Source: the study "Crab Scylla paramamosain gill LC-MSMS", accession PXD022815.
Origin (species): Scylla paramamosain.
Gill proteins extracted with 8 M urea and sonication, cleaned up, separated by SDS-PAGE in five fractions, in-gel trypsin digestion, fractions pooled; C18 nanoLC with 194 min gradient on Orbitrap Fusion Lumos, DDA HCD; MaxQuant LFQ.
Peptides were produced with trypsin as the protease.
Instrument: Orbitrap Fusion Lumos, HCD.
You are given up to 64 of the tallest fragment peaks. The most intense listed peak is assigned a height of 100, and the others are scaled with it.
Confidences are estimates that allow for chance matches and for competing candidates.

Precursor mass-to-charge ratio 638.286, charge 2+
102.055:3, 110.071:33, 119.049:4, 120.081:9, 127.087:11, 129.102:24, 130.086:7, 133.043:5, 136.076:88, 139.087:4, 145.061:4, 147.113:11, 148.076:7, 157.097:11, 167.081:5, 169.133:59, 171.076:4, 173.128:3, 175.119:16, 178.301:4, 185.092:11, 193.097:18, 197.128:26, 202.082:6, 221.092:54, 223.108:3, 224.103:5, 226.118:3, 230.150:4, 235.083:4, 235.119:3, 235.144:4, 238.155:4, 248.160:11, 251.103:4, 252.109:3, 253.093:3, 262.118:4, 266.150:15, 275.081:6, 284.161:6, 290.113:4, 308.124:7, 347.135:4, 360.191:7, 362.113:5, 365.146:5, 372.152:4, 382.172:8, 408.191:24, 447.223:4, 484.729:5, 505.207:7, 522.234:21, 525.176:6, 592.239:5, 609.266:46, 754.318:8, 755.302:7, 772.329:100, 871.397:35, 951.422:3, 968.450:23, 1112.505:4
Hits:
1) YGSPVYSNC[Carbamidomethyl]TK (0.99)
Elemental formula: C55H82N14O19S | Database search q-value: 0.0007 | Observed mass: 1274.557 Da | Residues whose order the peaks leave open: none
Fragment annotation:
772.329	y6
136.076	immonium Y
169.133	int. PV-CO
221.092	b2
609.266	y5
871.397	y7
197.128	int. PV
408.191	y3
129.102	y1-H2O
968.450	y8
522.234	y4
193.097	a2
266.150	int. SPV-H2O
157.097	int. SP-CO
185.092	int. SP
147.113	y1
248.160	y2
754.318	y6-H2O
308.124	b3
130.086	y1-NH3
505.207	y4-NH3
360.191	int. PVY
755.302	y6-NH3
275.081	int. NC[Carbamidomethyl]
525.176	int. YSNC[Carbamidomethyl]
202.082	int. SN
284.161	int. SPV
167.081	int. SP-H2O
362.113	int. SNC[Carbamidomethyl]
365.146	int. YSN
133.043	immonium C(cam)
484.729	y8^2
592.239	y5-NH3
145.061	int. GS
251.103	int. YS
1112.505	y10
230.150	y2-H2O
447.223	int. SPVY
347.135	int. YSN-H2O
290.113	b3-H2O
223.108	int. YS-CO
951.422	y8-NH3